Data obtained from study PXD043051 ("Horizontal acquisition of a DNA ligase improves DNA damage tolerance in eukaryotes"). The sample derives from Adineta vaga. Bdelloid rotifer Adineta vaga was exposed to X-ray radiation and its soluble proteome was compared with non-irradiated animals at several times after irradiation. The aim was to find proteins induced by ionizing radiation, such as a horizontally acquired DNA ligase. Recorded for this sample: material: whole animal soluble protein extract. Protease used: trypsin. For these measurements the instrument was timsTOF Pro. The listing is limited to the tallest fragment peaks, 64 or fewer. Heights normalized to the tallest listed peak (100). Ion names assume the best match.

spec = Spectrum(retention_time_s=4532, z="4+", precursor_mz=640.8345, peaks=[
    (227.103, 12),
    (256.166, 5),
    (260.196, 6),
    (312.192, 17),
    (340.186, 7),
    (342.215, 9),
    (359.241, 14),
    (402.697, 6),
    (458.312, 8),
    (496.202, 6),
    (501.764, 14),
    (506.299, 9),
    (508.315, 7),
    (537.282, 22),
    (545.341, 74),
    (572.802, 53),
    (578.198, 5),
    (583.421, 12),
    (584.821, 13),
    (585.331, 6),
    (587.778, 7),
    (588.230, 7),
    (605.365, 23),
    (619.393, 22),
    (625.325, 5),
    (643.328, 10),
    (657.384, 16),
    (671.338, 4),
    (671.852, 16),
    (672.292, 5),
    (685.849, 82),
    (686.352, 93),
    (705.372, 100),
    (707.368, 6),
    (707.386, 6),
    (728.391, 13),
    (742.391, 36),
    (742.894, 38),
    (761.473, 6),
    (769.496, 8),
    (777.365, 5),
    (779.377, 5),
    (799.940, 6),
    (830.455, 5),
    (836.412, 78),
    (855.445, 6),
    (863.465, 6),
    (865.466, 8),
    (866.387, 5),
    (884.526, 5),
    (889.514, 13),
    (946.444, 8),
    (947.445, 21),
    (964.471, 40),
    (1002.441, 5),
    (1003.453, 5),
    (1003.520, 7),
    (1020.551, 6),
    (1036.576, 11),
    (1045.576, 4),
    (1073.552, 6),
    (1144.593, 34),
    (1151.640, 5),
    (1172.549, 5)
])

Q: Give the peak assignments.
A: 705.372 = y6; 686.352 = b13²⁺ 13C; 685.849 = b13²⁺; 836.412 = y7; 545.341 = y5; 572.802 = b11²⁺; 964.471 = y8; 742.894 = b14²⁺ 13C; 742.391 = b14²⁺; 1144.593 = b11; 619.393 = b6; 537.282 = b10²⁺; 947.445 = y8-NH3; 501.764 = b9²⁺; 359.241 = y3; 227.103 = internal PE; 342.215 = y3-NH3; 865.466 = b8; 458.312 = y4; 340.186 = internal PEI; 1073.552 = b10; 256.166 = b3

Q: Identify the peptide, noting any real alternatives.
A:
1. VVGIHIMDHAAPEIIQMC[+57.0215]SVAIR | near certain

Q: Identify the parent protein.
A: Glutathione-disulfide reductase (EDS130_LOCUS8653, A0A813Y724, Adineta ricciae), residues 415 to 437; number of other genes with the same peptide: 12.

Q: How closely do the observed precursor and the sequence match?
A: Using the theoretical m/z of 640.8354, one obtains an error of -1.4 ppm.